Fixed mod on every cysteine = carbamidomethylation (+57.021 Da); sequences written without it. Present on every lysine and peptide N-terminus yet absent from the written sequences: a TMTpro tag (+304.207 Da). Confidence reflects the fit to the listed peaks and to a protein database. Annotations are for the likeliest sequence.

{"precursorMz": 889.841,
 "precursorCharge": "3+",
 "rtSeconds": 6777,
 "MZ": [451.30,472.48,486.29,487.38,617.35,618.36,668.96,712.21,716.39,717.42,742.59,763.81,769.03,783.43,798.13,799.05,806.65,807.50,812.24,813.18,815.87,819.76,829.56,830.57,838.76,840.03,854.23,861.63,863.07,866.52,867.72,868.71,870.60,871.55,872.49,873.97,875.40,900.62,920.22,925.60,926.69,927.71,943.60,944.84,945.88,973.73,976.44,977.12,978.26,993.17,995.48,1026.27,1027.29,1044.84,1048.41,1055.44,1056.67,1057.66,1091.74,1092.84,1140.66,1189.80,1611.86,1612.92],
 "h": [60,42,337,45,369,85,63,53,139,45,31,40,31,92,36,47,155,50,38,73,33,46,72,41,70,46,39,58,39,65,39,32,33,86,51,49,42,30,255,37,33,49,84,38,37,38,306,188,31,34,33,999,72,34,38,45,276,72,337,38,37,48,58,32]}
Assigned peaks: y4 at 486.29 | y5 at 617.35 | y6 at 716.39 | y7 at 829.56 | y8 at 900.62 | y14 at 1611.86 | y14^2+ at 806.65 | y15^2+ at 863.07 | b6 at 943.60 | b7 at 1056.67 | b14^2+ at 920.22 | b15^2+ at 976.44 | b16^2+ at 1026.27 | b17^2+ at 1091.74 | b6-H2O at 925.60 | y4 iso1 at 487.38 | y5 iso1 at 618.36 | y6 iso1 at 717.42 | b7 iso1 at 1057.66 | y14 iso1 at 1612.92
Candidate sequences: {"VNIAQLLPQEDLEALVMPTLR": 0.90}
Chemical formula: C113[13C]7H204N28[15N]2O35S
Theoretical neutral mass: 2666.5002 Da
Backbone bonds with an ion: 7 of 20
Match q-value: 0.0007
Protein: Serine/threonine-protein phosphatase 2A 65 kDa regulatory subunit A alpha isoform (PPP2R1A, P30153)
Protein positions: 229-249
Organism: Homo sapiens
Peptide ends: one end was not made by the enzyme
Residues the ladder does not order: V1-L6, P8-E13, P18-R21

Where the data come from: The sample material stems from Homo sapiens. Sample conditions: material: retina (macular punch inferior to fovea); mixed in multiplex: post-mortem interval 12 h and 18 h, 7 donors; fraction: high pH fraction 31% acetonitrile. Cleavage enzyme: trypsin. Note that the data were acquired on Orbitrap Eclipse with CID fragmentation. Expect fragment mass errors of up to 0.5 m/z.